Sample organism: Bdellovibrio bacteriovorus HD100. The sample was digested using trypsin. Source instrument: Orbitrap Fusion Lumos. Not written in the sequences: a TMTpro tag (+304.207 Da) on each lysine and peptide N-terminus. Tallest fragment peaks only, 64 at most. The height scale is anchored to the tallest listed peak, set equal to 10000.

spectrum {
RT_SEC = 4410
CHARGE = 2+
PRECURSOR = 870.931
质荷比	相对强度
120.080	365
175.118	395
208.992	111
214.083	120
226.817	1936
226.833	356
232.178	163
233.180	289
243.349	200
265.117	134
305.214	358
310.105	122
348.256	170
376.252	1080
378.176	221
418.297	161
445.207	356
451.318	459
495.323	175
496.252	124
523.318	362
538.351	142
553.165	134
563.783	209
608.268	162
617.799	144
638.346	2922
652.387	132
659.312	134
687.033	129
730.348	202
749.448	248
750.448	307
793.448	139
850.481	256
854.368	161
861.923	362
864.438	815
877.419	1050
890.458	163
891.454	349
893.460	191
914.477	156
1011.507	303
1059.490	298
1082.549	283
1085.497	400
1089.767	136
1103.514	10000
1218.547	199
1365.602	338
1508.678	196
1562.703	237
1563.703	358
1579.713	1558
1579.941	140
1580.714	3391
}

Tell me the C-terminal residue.
Arginine, R.

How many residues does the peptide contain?
Length: 12 residues.

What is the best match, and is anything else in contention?
1. AFDPEFAYTYGR, 0.99

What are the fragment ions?
120.080: Imm-F, 175.118: y1, 265.117: int(YT), 305.214: intact tag, 348.256: a1, 376.252: b1, 378.176: y3-NH3, 445.207: int(PEFA), 495.323: a2, 496.252: y4, 523.318: b2, 608.268: int(PEFAY), 638.346: b3, 659.312: y5, 730.348: y6, 861.923: precursor-H2O 2+, 864.438: b5, 877.419: y7, 1011.507: b6, 1082.549: b7, 1085.497: y9-H2O, 1103.514: y9, 1218.547: y10, 1365.602: y11

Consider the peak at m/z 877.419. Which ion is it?
m/z 877.419 is identified as y7, representing the last 7 residues (FAYTYGR), charge 1+.

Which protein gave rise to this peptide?
Fido domain-containing protein (Bd2033, Q6MLH7), residues 688 to 699.

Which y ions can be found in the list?
y1, y4, y5, y6, y7, y9, y10 and y11.